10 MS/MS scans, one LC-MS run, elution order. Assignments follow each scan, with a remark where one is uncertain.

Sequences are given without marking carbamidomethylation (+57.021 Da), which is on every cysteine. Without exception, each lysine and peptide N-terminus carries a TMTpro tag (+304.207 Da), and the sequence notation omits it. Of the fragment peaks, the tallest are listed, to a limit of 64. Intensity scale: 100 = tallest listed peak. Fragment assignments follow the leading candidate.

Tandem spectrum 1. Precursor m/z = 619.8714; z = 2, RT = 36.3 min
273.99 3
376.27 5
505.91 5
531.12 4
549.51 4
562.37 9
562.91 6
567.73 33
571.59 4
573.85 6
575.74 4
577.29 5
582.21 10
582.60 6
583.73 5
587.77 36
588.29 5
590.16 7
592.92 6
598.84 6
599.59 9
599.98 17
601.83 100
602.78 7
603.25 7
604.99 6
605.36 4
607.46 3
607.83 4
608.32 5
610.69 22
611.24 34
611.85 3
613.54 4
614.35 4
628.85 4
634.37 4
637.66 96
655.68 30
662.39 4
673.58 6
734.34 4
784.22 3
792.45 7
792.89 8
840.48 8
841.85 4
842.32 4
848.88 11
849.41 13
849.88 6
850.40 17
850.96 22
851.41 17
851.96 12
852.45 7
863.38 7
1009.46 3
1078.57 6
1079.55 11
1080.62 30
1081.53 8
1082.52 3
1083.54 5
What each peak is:
- y3, 605.36
- y4, 662.39
- y6, 863.38
- b1, 376.27
- b3, 577.29
- b4, 634.37
- y3-NH3, 588.29
- precursor-H2O^2+, 611.24
Sequence: ANSGPGK
Match probability: 80%
Next best: another sequence or form, 20%

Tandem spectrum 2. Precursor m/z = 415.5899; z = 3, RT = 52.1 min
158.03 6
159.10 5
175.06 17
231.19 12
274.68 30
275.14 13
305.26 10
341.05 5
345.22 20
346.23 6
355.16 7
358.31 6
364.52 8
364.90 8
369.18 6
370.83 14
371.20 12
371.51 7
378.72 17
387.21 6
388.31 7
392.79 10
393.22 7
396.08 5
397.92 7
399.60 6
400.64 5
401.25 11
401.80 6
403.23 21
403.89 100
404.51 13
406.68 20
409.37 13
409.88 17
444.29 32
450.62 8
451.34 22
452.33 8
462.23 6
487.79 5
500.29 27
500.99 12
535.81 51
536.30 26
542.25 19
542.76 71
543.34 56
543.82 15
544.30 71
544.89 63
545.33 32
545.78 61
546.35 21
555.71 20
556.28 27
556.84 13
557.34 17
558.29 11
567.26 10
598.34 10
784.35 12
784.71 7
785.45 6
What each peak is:
- y1, 175.06
- y3, 345.22
- y4, 444.29
- y7, 784.35
- b1^2+, 231.19
- b4^2+, 401.25
- b6^2+, 500.29
- b7^2+, 535.81
- y1-NH3, 158.03
- b3-NH3, 598.34
- precursor-H2O^3+, 409.88
Sequence: RPGWVVAR
Match probability: 99%
Calculated mass: 1243.7474 Da
Share of listed intensity explained: 18%
From protein: Uroporphyrinogen-III synthase / response regulator (KY5_3114c, A0A291Q926)

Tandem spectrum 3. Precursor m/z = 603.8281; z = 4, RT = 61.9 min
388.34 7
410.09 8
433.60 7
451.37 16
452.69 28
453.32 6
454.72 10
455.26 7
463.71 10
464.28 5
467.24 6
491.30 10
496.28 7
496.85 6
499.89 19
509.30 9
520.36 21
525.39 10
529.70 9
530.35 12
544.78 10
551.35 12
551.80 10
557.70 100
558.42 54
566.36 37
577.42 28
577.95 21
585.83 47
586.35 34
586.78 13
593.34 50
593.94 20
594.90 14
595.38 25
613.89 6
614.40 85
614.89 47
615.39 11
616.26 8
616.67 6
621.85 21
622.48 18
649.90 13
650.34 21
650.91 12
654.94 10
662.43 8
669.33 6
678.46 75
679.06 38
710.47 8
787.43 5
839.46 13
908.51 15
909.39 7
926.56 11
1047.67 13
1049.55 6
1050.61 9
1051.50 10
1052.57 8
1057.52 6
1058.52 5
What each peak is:
- y1, 451.37
- y2, 566.36
- y3^2+, 499.89
- y5^2+, 585.83
- y6^2+, 614.40
- y7^2+, 649.90
- y8^2+, 678.46
- y10^2+, 787.43
- b3, 710.47
- b4, 839.46
- b5, 926.56
- b6, 1057.52
- b7^2+, 557.70
- b8^2+, 593.34
- b9^2+, 621.85
- b5-H2O, 908.51
- b5-H2O 13C, 909.39
Sequence: EIYESMGAGGDKDK
Match probability: 99%
Calculated mass: 2411.2824 Da
Share of listed intensity explained: 44%
From protein: DUF3039 domain-containing protein (KY5_3102c, A0A291Q8J4)

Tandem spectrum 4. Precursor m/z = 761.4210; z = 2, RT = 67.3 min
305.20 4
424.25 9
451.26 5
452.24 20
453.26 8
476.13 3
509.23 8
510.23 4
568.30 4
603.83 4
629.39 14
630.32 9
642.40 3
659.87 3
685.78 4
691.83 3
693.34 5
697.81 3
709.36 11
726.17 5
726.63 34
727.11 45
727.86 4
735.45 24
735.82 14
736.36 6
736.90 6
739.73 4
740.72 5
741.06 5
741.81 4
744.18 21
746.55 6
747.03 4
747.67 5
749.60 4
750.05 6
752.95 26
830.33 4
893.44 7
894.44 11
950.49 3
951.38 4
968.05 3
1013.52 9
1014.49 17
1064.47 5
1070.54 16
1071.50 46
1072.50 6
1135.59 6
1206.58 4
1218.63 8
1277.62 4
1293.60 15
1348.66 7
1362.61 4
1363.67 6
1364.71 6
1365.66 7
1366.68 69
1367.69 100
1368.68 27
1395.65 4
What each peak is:
- y7, 629.39
- y11, 1013.52
- y12, 1070.54
- b1, 452.24
- b2, 509.23
- b4, 693.34
- b6, 893.44
- b7, 950.49
- a1, 424.25
- b1 13C, 453.26
Sequence: FGPSAEGLAAAAR
Match probability: 90%
Calculated mass: 1520.8272 Da
Share of listed intensity explained: 13%
From protein: Polyketide chain length factor (KY5_6668c, A0A291QJK1)

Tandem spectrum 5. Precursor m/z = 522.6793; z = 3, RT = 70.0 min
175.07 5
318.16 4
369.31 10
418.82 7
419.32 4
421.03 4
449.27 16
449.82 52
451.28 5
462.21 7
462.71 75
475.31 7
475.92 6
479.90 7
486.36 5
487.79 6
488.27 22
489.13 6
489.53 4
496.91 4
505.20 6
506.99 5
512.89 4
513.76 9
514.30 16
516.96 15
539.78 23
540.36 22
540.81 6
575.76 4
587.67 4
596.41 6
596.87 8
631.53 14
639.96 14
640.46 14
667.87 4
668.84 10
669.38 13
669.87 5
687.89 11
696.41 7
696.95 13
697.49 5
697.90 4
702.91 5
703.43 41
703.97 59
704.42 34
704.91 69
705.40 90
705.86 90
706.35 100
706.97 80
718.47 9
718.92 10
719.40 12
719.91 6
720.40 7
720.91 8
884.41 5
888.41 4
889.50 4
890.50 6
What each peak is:
- y1, 175.07
- y4, 488.27
- b1^2+, 369.31
- b4^2+, 539.78
- b5^2+, 596.41
- b6^2+, 639.96
- b7^2+, 696.95
- b7-H2O^2+ or b7-NH3^2+, 687.89
- precursor-H2O^3+, 516.96
- y4 13C, 489.13
Sequence: KVLELSLR
Match probability: 90%
Calculated mass: 1565.0162 Da
Share of listed intensity explained: 11%

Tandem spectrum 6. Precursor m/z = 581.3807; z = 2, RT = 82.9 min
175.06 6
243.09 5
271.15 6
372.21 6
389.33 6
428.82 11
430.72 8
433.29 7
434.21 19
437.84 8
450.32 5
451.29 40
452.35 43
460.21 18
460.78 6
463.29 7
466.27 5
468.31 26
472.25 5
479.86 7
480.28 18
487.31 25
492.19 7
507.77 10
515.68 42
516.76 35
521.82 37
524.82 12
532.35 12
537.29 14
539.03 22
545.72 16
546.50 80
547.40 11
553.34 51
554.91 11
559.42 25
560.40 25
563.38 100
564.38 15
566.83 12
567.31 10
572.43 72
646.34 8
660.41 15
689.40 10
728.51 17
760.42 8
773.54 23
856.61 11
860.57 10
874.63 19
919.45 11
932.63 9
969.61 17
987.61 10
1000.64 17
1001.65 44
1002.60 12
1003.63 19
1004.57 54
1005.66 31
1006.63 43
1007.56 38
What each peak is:
- y1, 175.06
- y3, 389.33
- y6, 728.51
- b1, 434.21
- b3, 660.41
- b4, 773.54
- b5, 874.63
- b6, 987.61
- y2-NH3, 271.15
- y3-NH3, 372.21
- b5-H2O, 856.61
- b6-H2O, 969.61
- precursor-H2O^2+, 572.43
Sequence: EILLTLR
Match probability: 90%
Calculated mass: 1160.7453 Da
Share of listed intensity explained: 17%

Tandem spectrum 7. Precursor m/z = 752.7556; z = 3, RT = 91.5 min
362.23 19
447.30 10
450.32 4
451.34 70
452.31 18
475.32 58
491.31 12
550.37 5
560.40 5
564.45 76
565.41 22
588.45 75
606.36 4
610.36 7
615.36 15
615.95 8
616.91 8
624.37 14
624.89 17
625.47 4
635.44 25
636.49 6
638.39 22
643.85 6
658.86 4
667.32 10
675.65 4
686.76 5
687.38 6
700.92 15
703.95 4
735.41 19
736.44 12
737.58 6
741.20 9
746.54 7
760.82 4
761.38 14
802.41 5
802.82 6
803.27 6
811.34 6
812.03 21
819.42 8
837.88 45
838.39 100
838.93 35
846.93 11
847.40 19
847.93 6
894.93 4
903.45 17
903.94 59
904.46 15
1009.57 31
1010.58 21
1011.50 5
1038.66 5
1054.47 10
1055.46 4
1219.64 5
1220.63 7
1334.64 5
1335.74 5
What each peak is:
- y1, 451.34
- y2, 564.45
- y3, 635.44
- y8^2+, 624.37
- b2, 475.32
- b7, 1009.57
- b9, 1219.64
- b9^2+, 610.36
- b10, 1334.64
- b12^2+, 811.34
- b13^2+, 847.40
- b14^2+, 903.94
- y8-H2O^2+, 615.36
- b10-H2O^2+, 658.86
- b12-H2O^2+, 802.41
- b13-H2O^2+, 837.88
- a2, 447.30
- y11^2+ or b11^2+, 761.38
- y1 13C, 452.31
- y2 13C, 565.41
- y3 13C, 636.49
- b7 13C, 1010.58
Sequence: AVFNDGTPIDWTAIK
Match probability: 99%
Calculated mass: 2255.2447 Da
Share of listed intensity explained: 49%
From protein: Oligopeptide ABC transporter, periplasmic oligopeptide-binding protein OppA (KY5_0067, A0A291Q0Q4)

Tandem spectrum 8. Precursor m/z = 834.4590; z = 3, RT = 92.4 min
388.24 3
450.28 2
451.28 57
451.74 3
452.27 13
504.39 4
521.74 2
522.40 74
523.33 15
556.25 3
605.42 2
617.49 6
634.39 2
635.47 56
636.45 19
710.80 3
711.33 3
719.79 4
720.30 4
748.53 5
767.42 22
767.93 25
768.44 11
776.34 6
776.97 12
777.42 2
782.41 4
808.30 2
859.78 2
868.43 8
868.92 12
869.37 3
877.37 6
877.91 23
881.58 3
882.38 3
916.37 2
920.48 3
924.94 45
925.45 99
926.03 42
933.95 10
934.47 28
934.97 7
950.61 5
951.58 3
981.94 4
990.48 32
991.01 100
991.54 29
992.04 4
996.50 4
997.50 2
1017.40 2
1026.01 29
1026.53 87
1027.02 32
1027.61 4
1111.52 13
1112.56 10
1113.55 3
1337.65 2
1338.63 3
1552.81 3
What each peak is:
- y1, 451.28
- y2, 522.40
- y3, 635.47
- y4, 748.53
- y6, 950.61
- b3, 605.42
- b5, 881.58
- b6, 996.50
- b7, 1111.52
- b9, 1337.65
- b10^2+, 719.79
- b11^2+, 776.34
- b13^2+, 877.91
- b14^2+, 934.47
- b15^2+, 991.01
- b16^2+, 1026.53
- y2-H2O, 504.39
- y3-H2O, 617.49
- b10-H2O^2+, 710.80
- b11-H2O^2+, 767.42
- b13-H2O^2+, 868.43
- b14-H2O^2+, 924.94
- y2 13C, 523.33
- y3 13C, 636.45
- y6 13C, 951.58
- b6 13C, 997.50
- b7 13C, 1112.56
Sequence: TQAYLDDPETLDSILAK
Match probability: 99%
Calculated mass: 2500.3558 Da
Share of listed intensity explained: 59%
From protein: Tryptophan--tRNA ligase (trpS, A0A291QEG7)

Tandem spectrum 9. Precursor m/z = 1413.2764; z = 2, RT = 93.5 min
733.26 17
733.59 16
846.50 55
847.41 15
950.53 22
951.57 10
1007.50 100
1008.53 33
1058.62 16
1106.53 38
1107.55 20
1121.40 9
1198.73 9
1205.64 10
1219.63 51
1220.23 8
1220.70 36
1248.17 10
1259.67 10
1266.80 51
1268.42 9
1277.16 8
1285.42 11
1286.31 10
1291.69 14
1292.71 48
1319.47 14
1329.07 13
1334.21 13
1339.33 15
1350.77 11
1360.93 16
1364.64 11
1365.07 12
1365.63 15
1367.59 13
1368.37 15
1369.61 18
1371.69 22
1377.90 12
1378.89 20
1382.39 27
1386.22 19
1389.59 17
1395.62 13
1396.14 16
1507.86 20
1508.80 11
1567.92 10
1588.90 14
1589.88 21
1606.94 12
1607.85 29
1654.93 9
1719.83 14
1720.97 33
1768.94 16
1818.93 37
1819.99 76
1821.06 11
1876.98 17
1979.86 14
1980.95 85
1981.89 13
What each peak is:
- y6, 950.53
- y7, 1007.50
- y8, 1106.53
- y9, 1219.63
- y16, 1979.86
- b5, 846.50
- b7, 1058.62
- b9, 1259.67
- b11, 1507.86
- b12, 1606.94
- b13, 1719.83
- b14, 1818.93
- b10-NH3, 1389.59
- b12-H2O, 1588.90
- b12-NH3, 1589.88
- b5 13C, 847.41
- y6 13C, 951.57
- y7 13C, 1008.53
- y8 13C, 1107.55
- b11 13C, 1508.80
Sequence: LSVEIPDNSFTVIVGPNACGK
Match probability: 90%
Calculated mass: 2824.5290 Da
Share of listed intensity explained: 38%
From protein: ABC-type Fe3+-siderophore transport system, ATPase component (KY5_1686c, A0A291Q5I8)

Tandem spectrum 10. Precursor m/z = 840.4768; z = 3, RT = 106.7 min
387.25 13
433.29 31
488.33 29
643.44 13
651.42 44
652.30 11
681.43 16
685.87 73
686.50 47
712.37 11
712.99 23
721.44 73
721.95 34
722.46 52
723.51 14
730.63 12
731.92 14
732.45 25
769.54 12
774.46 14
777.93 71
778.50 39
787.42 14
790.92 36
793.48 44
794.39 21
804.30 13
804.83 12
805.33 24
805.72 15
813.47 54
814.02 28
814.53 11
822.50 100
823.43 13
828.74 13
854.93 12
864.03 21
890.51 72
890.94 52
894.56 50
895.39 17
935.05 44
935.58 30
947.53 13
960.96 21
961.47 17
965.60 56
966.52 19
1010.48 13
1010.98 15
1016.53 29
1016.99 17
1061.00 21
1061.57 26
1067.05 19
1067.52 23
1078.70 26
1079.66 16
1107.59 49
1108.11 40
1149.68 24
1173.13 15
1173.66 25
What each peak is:
- y3, 387.25
- y4, 488.33
- y5, 651.42
- y6, 722.46
- y7, 793.48
- y8, 894.56
- y9, 965.60
- y10, 1078.70
- y11, 1149.68
- b1, 433.29
- b3, 643.44
- b5, 787.42
- b11^2+, 685.87
- b12^2+, 721.44
- b13^2+, 777.93
- b14^2+, 813.47
- b15^2+, 864.03
- b17^2+, 935.05
- b18^2+, 1016.53
- b19^2+, 1067.05
- b21^2+, 1173.66
- y9-H2O, 947.53
- b16-H2O^2+, 890.51
- b20-H2O^2+, 1107.59
- y5 13C, 652.30
- y6 13C, 723.51
- y7 13C, 794.39
- y8 13C, 895.39
- y9 13C, 966.52
- y10 13C, 1079.66
Sequence: QPLSGPTSLNAAIATAAYTVLR
Match probability: 99%
Calculated mass: 2518.4080 Da
Share of listed intensity explained: 56%
From protein: Vanadium chloroperoxidase (KY5_2585c, A0A291Q7Z3)

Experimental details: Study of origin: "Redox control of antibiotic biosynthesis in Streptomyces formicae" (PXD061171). Origin (species): Streptomyces formicae. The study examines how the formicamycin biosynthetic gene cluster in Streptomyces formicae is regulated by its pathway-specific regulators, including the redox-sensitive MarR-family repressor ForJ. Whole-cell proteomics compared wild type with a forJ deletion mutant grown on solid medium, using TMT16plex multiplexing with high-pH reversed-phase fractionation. Cleavage enzyme: trypsin. Instrument = Orbitrap Eclipse; fragmentation = CID. Expect fragment mass errors of up to 0.5 m/z.